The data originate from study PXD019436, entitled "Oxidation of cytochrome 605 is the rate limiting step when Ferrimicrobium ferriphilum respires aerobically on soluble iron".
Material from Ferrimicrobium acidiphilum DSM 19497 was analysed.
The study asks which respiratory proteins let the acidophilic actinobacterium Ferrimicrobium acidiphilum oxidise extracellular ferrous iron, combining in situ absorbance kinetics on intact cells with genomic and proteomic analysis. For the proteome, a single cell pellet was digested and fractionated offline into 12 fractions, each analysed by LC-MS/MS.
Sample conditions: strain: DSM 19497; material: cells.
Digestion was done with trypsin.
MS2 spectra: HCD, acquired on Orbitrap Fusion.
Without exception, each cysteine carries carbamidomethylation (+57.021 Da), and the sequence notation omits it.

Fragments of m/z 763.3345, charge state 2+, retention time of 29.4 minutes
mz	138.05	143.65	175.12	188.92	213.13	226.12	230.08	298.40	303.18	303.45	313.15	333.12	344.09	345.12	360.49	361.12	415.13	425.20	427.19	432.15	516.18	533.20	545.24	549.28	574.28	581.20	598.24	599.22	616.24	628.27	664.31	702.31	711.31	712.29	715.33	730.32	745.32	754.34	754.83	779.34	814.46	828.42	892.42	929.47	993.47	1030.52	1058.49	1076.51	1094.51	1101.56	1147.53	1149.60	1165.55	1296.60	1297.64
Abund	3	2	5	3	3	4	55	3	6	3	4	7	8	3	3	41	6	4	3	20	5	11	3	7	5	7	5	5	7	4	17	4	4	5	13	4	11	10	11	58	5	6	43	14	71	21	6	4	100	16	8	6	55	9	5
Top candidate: DNMATTLDDM(ox)VQR - 99%
Mods: oxidation on M10 | Formula: C59H100N18O25S2 | Precursor error: -0.3 ppm | Matched intensity: 79% | Bonds covered: 10 of 12 | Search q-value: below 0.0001 | Protein match: Protein translocase subunit SecA (secA, A0A0D8FVV7) | Protein positions: 188-200 | Taxon: Ferrimicrobium acidiphilum
What each peak is: 175.12 is y1, 230.08 is b2, 303.18 is y2, 333.12 is a3, 344.09 is b3-NH3, 361.12 is b3, 415.13 is b4-NH3, 432.15 is b4, 533.20 is b5, 549.28 is y4, 574.28 is y10-H2O^2+, 616.24 is b6-H2O, 664.31 is y5, 715.33 is y6-CH4SO, 779.34 is y6, 828.42 is y7-CH4SO, 892.42 is y7, 929.47 is y8-CH4SO, 993.47 is y8, 1030.52 is y9-CH4SO, 1076.51 is y9-H2O, 1094.51 is y9, 1101.56 is y10-CH4SO, 1165.55 is y10